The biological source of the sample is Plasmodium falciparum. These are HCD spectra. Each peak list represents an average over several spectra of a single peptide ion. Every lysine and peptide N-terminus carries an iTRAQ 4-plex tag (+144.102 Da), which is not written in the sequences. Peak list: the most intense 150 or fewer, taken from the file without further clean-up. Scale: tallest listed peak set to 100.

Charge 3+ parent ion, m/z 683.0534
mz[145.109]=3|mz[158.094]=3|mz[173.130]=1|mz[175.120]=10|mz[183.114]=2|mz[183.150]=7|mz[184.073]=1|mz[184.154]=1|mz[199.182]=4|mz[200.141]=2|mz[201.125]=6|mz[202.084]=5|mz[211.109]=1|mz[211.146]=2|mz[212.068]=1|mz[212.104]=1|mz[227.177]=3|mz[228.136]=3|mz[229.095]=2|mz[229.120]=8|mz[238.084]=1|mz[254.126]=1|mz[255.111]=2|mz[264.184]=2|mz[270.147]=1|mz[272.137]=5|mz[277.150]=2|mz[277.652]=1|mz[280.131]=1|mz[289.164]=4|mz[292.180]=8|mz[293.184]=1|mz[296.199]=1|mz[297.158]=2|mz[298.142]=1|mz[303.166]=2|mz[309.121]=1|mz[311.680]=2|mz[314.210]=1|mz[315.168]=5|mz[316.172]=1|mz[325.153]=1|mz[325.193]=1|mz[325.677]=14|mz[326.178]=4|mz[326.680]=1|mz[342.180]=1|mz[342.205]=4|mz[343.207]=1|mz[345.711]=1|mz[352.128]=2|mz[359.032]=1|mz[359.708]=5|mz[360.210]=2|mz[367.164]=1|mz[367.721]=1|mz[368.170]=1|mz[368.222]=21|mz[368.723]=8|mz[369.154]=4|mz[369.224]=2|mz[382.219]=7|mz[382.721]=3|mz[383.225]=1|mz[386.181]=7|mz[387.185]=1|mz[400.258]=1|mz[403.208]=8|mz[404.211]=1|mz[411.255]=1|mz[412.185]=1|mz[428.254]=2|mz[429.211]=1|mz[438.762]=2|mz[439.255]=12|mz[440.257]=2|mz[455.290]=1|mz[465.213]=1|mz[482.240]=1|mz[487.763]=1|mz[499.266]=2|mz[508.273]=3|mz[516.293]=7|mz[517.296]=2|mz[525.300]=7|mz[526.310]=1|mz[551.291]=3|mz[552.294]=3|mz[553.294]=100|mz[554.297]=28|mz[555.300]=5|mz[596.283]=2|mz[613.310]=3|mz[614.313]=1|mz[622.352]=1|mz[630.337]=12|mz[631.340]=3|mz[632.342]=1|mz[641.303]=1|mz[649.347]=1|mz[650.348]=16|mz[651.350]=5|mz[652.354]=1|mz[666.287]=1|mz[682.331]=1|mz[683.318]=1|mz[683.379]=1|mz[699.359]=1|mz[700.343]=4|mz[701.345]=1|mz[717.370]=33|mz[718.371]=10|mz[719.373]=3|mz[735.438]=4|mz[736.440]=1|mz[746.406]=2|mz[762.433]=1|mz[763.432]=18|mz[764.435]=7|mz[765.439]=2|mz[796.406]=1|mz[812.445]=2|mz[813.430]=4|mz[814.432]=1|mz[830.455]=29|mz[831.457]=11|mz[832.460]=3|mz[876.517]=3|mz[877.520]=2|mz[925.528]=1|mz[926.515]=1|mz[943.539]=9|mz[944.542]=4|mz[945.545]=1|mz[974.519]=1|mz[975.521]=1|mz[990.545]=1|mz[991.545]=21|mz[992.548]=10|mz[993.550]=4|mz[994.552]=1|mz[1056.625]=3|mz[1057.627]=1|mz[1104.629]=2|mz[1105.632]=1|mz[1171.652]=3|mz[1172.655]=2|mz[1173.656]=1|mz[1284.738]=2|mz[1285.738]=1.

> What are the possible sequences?
1) FFNPIIDLILSNLNNR: 99%

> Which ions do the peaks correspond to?
145.109: cleaved tag | 158.094: y1-NH3 | 173.130: int. LS-CO | 175.120: y1 | 183.114: int. LS-H2O | 183.150: int. PI-CO | 184.073: int. SN-H2O | 184.154: int. PI-CO isotope | 199.182: int. II-CO | 200.141: int. NL-CO | 201.125: int. LS | 202.084: int. SN | 211.146: int. PI | 212.104: int. NP | 227.177: int. II | 228.136: int. NL | 229.095: int. NN | 229.120: int. ID | 264.184: a1 | 272.137: y2-NH3 | 289.164: y2 | 292.180: b1 | 293.184: b1 isotope | 296.199: int. ILS-H2O | 297.158: int. LSN-H2O | 314.210: int. ILS | 315.168: int. LSN | 316.172: int. LSN isotope | 325.193: int. NPI | 342.180: int. NLN | 342.205: int. IID | 343.207: int. IID isotope | 386.181: y3-NH3 | 387.185: y3-NH3 isotope | 403.208: y3 | 404.211: y3 isotope | 411.255: a2 | 428.254: int. ILSN | 429.211: int. SNLN | 439.255: b2 | 440.257: b2 isotope | 455.290: int. IIDL | 499.266: y4-NH3 | 516.293: y4 | 517.296: y4 isotope | 525.300: a3 | 526.310: a3 isotope | 553.294: b3 | 554.297: b3 isotope | 555.300: b3 2nd isotope | 613.310: y5-NH3 | 614.313: y5-NH3 isotope | 622.352: a4 | 630.337: y5 | 631.340: y5 isotope | 632.342: y5 2nd isotope | 650.348: b4 | 651.350: b4 isotope | 652.354: b4 2nd isotope | 699.359: y6-H2O | 700.343: y6-NH3 | 701.345: y6-NH3 isotope | 717.370: y6 | 718.371: y6 isotope | 719.373: y6 2nd isotope | 735.438: a5 | 736.440: a5 isotope | 746.406: b5-NH3 | 763.432: b5 | 764.435: b5 isotope | 765.439: b5 2nd isotope | 812.445: y7-H2O | 813.430: y7-NH3 | 814.432: y7-NH3 isotope | 830.455: y7 | 831.457: y7 isotope | 832.460: y7 2nd isotope | 876.517: b6 | 877.520: b6 isotope | 925.528: y8-H2O | 926.515: y8-NH3 | 943.539: y8 | 944.542: y8 isotope | 945.545: y8 2nd isotope | 974.519: b7-NH3 | 975.521: b7-NH3 isotope | 991.545: b7 | 992.548: b7 isotope | 993.550: b7 2nd isotope | 994.552: b7 3rd isotope | 1056.625: y9 | 1057.627: y9 isotope | 1104.629: b8 | 1105.632: b8 isotope | 1171.652: y10 | 1172.655: y10 isotope | 1173.656: y10 2nd isotope | 1284.738: y11 | 1285.738: y11 isotope

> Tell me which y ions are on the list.
y1, y2, y3, y4, y5, y6, y7, y8, y9, y10 and y11.

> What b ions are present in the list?
b1, b2, b3, b4, b5, b6, b7 and b8.

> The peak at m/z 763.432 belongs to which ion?
Ion b5 is the peak at m/z 763.432: the first 5 residues (FFNPI), charge 1+.